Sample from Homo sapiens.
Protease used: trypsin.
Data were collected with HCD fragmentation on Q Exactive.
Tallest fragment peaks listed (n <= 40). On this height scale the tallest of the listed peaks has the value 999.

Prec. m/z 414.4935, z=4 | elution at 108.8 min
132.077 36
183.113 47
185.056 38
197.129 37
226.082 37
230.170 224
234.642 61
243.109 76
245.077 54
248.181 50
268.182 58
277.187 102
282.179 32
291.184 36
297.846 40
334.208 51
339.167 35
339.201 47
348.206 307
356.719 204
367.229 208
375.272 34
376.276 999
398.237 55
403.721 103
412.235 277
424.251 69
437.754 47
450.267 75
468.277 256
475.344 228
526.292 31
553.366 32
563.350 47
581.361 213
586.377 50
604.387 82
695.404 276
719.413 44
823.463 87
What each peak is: 376.276 -> y1 +K[TMT6plex], 475.344 -> y2 +V, 604.387 -> y3 +E, 719.413 -> y4 +D, 367.229 -> b1 +[TMT6plex]-H, 468.277 -> b2 +T, 234.642 -> b2++, 581.361 -> b3 +L, 291.184 -> b3++, 695.404 -> b4 +N, 348.206 -> b4++, 823.463 -> b5 +Q, 412.235 -> b5++, 526.292 -> b7++ +ID, 586.377 -> y3-H2O, 450.267 -> b2-H2O, 563.350 -> b3-H2O, 282.179 -> b3-H2O++, 339.201 -> b4-H2O++, 403.721 -> b5-NH3++, 553.366 -> a3, 243.109 -> internal NQ, 245.077 -> internal DE, 230.170 -> tag ion
Match: [TMT6plex]-HTLNQIDEVK[TMT6plex]
Confidence: 99%
PTMs: a TMT 6/10/11-plex tag on the N-terminus and a TMT 6/10/11-plex tag on K10 | Chemical formula: C67[13C]8H125N17[15N]2O22 | Calculated mass: 1653.9456 Da | Precursor error: -0.4 ppm | Bonds covered: 9 of 9 | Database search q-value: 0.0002 | Protein match: Alpha-2-HS-glycoprotein (AHSG, P02765) | Measured neutral mass: 1653.945 Da | Stretches of unproven order: none